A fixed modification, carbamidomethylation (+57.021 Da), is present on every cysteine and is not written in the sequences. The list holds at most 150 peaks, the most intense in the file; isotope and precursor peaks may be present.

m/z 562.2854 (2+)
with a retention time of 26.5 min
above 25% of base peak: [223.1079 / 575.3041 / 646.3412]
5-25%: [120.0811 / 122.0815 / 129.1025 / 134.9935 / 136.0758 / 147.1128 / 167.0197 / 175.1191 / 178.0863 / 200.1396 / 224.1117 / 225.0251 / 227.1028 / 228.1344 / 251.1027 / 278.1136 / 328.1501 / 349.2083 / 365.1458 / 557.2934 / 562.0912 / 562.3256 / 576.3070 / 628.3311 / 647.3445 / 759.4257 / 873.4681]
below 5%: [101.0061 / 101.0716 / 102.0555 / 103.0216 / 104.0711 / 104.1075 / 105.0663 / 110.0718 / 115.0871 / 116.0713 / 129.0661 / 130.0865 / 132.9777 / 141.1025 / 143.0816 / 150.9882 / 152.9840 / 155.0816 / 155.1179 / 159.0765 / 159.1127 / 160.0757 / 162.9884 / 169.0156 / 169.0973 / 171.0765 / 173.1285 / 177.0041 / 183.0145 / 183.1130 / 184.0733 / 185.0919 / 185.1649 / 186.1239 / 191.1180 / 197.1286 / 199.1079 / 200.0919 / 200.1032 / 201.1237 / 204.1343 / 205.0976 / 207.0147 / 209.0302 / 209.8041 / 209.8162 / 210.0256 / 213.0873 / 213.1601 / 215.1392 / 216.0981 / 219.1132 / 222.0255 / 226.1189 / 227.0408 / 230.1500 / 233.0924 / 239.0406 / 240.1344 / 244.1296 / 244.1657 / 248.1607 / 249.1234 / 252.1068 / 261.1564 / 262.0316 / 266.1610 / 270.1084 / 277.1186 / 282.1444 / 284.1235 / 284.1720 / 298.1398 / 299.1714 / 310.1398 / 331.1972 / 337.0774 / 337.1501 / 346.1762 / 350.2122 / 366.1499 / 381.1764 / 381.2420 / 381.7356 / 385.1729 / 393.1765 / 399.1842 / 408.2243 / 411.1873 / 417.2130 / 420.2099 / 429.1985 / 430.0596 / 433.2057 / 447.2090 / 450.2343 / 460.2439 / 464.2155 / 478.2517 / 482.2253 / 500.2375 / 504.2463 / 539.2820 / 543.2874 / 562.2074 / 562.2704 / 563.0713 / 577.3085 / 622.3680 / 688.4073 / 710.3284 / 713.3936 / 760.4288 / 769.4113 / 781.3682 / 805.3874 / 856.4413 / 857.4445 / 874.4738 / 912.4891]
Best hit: SYNIAPETTK (99%)
Modifications: none
Theoretical neutral mass: 1122.5557 Da
Matched intensity: 63%
Order not shown by the fragments: S1-Y2
Marked peaks:
ion	m/z
imm E	102.0555
y1-H2O	129.1025
y1-NH3	130.0865
imm Y	136.0758
int AP-CO	141.1025
y1	147.1128
int AP	169.0973
int PE-CO	199.1079
int NI-CO	200.1396
a2	223.1079
a2 13C	224.1117
int PE	227.1028
int NI	228.1344
y2-H2O	230.1500
b2-H2O	233.0924
y2	248.1607
b2	251.1027
b2 13C	252.1068
int YN	278.1136
int APE	298.1398
int NIA	299.1714
int PET-H2O	310.1398
int PET	328.1501
y3-H2O	331.1972
a3	337.1501
y3	349.2083
y3 13C	350.2122
b3	365.1458
b3 13C	366.1499
int PETT	429.1985
y4-H2O	460.2439
y4	478.2517
y5-H2O	557.2934
y5	575.3041
y5 13C	576.3070
y5 13C2	577.3085
y6-H2O	628.3311
y6	646.3412
y6 13C	647.3445
y7	759.4257
y7 13C	760.4288
y8-NH3	856.4413
y8-NH3 13C	857.4445
y8	873.4681
y8 13C	874.4738

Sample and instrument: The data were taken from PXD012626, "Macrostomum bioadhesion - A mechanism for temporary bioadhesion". The sample analysed here came from Macrostomum lignano. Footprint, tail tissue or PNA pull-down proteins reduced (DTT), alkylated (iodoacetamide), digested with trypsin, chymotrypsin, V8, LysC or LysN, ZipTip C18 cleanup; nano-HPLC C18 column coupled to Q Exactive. Sample details: strain: DV1. The proteins underwent trypsin digestion. Measured on Q Exactive (HCD).